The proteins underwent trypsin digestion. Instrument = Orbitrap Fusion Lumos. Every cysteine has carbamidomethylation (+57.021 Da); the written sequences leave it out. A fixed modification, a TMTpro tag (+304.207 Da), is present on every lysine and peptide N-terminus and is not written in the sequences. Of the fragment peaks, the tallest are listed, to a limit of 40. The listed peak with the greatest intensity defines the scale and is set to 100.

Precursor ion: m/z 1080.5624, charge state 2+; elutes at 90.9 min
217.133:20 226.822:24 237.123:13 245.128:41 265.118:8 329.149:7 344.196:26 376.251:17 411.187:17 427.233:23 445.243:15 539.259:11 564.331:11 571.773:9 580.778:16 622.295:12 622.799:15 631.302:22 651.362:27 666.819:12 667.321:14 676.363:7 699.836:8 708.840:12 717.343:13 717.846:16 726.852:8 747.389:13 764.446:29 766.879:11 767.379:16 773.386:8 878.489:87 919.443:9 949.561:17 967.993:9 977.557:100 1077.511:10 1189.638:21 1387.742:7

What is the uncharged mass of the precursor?
2159.110 Da; that is (m/z − 1.00728) times 2.

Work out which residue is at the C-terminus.
Residue: phenylalanine (F).

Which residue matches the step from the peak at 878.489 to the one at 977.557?
Measured gap 99.068 versus residue mass 99.068: a match to valine (V).

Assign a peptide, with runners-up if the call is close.
ASTSINVPDPTPFVTYF
Confidence: secure, 99%

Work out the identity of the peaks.
217.133 internal PF-28, 237.123 internal TY-28, 245.128 internal PF, 265.118 internal TY, 329.149 y2, 344.196 internal PFV, 376.251 b1, 411.187 internal PDPT, 445.243 internal TPFV, 564.331 b3, 651.362 b4, 764.446 b5, 773.386 y6, 878.489 b6, 949.561 a7, 977.557 b7, 1189.638 b9, 1387.742 b11